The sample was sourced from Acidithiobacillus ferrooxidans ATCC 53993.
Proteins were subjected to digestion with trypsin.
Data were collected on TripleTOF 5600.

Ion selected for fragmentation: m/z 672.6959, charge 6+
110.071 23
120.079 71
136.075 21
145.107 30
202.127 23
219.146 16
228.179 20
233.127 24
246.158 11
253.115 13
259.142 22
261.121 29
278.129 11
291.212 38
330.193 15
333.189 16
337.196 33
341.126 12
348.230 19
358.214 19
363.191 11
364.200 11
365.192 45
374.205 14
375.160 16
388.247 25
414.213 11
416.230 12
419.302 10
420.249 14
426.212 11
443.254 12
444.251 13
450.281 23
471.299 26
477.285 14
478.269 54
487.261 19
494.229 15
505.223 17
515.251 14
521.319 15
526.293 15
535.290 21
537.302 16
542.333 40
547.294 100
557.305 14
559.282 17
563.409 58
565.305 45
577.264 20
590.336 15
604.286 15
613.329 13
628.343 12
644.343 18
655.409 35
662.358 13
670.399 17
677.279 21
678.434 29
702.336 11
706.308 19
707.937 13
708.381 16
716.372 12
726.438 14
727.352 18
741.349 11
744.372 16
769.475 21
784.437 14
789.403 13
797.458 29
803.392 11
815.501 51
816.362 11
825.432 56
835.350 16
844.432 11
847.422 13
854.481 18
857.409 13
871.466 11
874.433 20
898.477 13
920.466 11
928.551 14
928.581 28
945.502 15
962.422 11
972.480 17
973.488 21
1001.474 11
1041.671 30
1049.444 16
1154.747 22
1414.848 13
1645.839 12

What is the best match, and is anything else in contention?
[iTRAQ4plex]-GYLSPYFVNNQDK[iTRAQ4plex]M[Oxidation]VAELENPYILLHDK[iTRAQ4plex]K[iTRAQ4plex] - 0.99

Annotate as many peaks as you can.
110.071,imm(H)
120.079,imm(F)
136.075,imm(Y)
145.107,cleaved tag
202.127,b1
291.212,y1
337.196,a2
365.192,b2
374.205,int PYI
450.281,a3
478.269,b3
547.294,b4-H2O
563.409,y2
565.305,b4
644.343,b5-H2O
662.358,b5
678.434,y3
707.937,y9 2+
815.501,y4
825.432,b6
928.581,y5
972.480,b7
973.488,b7 iso1
1041.671,y6
1154.747,y7
1414.848,y9

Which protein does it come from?
Chaperonin GroEL (groEL, B5EN19), residues 198 to 226.

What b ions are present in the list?
b1, b2, b3, b4, b5, b6 and b7.

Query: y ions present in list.
y1, y2, y3, y4, y5, y6, y7 and y9.